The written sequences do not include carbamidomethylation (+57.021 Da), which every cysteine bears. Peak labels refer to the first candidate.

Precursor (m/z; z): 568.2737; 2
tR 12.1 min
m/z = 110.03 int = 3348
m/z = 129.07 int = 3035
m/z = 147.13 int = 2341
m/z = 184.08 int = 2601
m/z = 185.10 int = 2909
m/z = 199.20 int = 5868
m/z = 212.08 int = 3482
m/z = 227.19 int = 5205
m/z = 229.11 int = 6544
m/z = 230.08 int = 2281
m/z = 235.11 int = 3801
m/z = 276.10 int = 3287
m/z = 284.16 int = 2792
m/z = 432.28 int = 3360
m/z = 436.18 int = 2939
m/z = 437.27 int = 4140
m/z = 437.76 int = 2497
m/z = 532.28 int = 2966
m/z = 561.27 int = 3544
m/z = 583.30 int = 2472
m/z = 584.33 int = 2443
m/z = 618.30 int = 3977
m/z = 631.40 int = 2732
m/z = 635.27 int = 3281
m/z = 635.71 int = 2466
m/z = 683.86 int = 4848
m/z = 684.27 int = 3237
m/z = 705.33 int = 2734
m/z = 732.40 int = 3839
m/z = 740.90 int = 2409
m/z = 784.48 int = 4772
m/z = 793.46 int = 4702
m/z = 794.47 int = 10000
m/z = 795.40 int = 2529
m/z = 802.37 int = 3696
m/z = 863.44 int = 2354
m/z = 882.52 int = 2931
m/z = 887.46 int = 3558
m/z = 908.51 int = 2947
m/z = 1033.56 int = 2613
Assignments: 147.13 is y1 +K; 436.18 is y4 +SSD; 583.30 is y5 +F; 793.46 is y7 +PI; 229.11 is b2 +NN; 129.07 is y1-H2O; 212.08 is b2-NH3
First choice: NNNPIFSSDK (confidence 90%)
Mods: none
Calculated monoisotopic mass: 1134.5306 Da
Matched intensity: 18%
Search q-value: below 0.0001
Measured neutral mass: 1134.533 Da

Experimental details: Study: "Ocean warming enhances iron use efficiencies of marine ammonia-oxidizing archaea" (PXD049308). The sample was obtained from Nitrosopumilus maritimus SCM1. Conditions of this sample: strain: SCM1; material: whole cells; medium: trace metal clean medium with 1 mM ammonia. The digestion used trypsin. Spectra from Orbitrap Fusion. The fragment scans are low resolution (about ±0.5 m/z).